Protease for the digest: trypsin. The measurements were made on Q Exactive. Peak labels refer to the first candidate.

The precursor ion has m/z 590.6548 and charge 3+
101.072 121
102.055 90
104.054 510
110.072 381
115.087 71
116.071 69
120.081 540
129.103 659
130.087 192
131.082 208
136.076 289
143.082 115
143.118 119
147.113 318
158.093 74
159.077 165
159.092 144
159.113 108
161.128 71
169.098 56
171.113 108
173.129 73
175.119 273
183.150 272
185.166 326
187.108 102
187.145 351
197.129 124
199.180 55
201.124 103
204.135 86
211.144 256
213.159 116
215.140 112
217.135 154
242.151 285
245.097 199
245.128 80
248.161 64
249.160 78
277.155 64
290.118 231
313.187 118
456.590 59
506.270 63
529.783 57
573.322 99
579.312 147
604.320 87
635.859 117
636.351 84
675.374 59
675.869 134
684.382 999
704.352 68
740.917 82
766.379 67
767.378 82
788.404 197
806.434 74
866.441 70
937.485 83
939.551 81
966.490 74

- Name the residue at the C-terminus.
  Arginine (R).

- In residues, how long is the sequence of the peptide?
  Length: 16 residues.

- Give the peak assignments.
  Imm-Q = 101.072; Imm-M = 104.054; Imm-F = 120.081; a2 = 131.082; y1-NH3 = 158.093; b2 = 159.077; y1 = 175.119; y2-NH3 = 245.128; b3 = 290.118; y4 = 506.270; y9 2+ = 529.783; y10 2+ = 579.312; y11 2+ = 635.859; y12-H2O 2+ = 675.374; y12-NH3 2+ = 675.869; y12 2+ = 684.382; y13 2+ = 740.917; y7 = 788.404; y14 2+ = 806.434

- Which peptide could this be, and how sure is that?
  SAMIPLVNRPGQPFSR [near certain]

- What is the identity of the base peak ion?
  The ion y12 2+ gives the peak at m/z 684.382; it corresponds to the last 12 residues (PLVNRPGQPFSR), charge 2+.

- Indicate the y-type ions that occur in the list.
  y1, y4, y7, y9, y10, y11, y12, y13 and y14.